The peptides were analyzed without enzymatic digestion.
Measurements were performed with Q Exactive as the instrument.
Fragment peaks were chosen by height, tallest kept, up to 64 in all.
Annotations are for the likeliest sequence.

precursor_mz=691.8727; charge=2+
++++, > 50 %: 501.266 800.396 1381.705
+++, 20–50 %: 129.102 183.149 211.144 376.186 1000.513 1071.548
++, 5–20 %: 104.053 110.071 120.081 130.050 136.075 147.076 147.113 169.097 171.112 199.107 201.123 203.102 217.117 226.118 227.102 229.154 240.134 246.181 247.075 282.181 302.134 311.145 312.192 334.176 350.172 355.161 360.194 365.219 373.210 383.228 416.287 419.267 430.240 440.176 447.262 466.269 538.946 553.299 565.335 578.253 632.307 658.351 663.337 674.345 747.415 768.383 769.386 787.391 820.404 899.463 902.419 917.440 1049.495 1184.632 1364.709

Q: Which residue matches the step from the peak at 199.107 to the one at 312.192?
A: The step is 113.085; leucine or isoleucine (L/I) has residue mass 113.084 and matches it.

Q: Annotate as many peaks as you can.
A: {"104.053": "imm(M)", "129.102": "y1-H2O", "147.113": "y1", "171.112": "a2", "199.107": "b2", "282.181": "int. PIA", "312.192": "b3", "355.161": "int. PQE", "365.219": "b4-H2O", "383.228": "b4", "466.269": "b5-H2O", "501.266": "y4", "565.335": "b6-H2O", "632.307": "y5", "800.396": "y7", "899.463": "y8", "1000.513": "y9", "1071.548": "y10", "1184.632": "y11"}

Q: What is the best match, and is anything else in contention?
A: TPIATVPAMPQEK, probability 0.99

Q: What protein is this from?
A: Ribosome-binding protein 1 (Rrbp1, Q99PL5), residues 119 to 131.

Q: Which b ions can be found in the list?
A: b2, b3 and b4.